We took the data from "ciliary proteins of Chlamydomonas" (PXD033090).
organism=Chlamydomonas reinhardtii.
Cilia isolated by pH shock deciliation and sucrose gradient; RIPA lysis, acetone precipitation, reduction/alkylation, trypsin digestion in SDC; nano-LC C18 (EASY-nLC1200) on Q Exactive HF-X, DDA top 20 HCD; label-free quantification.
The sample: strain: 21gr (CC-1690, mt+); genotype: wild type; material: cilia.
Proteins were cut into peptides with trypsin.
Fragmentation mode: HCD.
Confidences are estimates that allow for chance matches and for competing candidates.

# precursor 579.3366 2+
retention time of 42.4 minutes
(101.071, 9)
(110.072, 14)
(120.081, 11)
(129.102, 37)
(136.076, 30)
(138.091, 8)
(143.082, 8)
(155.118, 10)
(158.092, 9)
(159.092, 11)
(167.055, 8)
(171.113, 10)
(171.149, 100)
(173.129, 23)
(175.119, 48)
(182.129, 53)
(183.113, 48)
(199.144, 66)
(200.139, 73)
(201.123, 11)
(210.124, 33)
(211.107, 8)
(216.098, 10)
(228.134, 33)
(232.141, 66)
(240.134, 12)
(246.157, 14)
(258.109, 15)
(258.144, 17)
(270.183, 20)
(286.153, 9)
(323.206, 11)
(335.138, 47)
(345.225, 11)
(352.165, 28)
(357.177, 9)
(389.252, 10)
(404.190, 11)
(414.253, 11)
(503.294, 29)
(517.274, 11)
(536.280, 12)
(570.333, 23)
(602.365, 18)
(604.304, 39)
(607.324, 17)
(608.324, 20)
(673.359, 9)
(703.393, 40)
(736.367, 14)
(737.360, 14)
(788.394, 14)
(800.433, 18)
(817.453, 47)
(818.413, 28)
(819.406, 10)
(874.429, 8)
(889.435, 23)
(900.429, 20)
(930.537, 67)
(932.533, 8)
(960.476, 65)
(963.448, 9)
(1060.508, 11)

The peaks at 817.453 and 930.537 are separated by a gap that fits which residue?
gap=113.084; residue=leucine or isoleucine (L/I); residue mass=113.084

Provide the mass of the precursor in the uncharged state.
By the relation M = (m/z − 1.00728) × 2, M is 1156.659 Da.

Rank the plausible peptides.
- QVLNTVNTIR (confidence 0.99)

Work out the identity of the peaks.
101.07  a_1
158.09  y_1-NH3
175.12  y_1
200.14  a_2
210.12  b_2-H2O
211.11  b_2-NH3
228.13  b_2
323.21  b_3-H2O
389.25  y_3
503.29  y_4
570.33  precursor-H2O 2+
602.37  y_5
800.43  y_7-NH3
817.45  y_7
930.54  y_8

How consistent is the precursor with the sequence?
The error is +1.9 ppm, given a calculated m/z of 579.3355.